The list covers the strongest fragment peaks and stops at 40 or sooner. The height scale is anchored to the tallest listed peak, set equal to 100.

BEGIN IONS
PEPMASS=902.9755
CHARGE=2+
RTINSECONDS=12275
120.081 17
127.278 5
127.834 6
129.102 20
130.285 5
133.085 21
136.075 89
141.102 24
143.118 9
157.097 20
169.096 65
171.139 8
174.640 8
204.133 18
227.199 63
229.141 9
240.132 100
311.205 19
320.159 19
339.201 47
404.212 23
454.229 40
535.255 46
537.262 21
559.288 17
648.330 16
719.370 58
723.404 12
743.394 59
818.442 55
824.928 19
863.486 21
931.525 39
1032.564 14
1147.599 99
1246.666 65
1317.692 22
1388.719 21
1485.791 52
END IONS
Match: [Carbamyl]-LYPAAVDTIVAIMAEGK [near certain, 99%]
Modifications: carbamylation on the N-terminus
Chemical formula: C81H133N19O25S
Theoretical neutral mass: 1803.9441 Da
Share of listed intensity explained: 82%
Cleavages seen: 14 of 16
Protein match: Malignant T-cell-amplified sequence 1 (MCTS1, Q9ULC4)
Location: 123-139
Precursor neutral mass: 1803.936 Da
Assigned peaks: y2 = 204.13, y4 = 404.21, y5 = 535.26, y6 = 648.33, y7 = 719.37, y8 = 818.44, y9 = 931.53, y10 = 1032.56, y11 = 1147.60, y12 = 1246.67, y13 = 1317.69, y14 = 1388.72, y15 = 1485.79, y15++ = 743.39, y16++ = 824.93, b1 = 157.10, b2 = 320.16, b5 = 559.29, a1 = 129.10, int PA-CO = 141.10, int PA = 169.10, int PAA = 240.13, int PAAV = 339.20, int PAAVD = 454.23, Imm-Y = 136.08

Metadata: Source organism: Homo sapiens. Experimental condition: run type: fraction series; strain: HEK293; material: cells; dose: 1 mg peptide; fraction: 02. The proteins were cleaved with trypsin. Fragmentation used: HCD.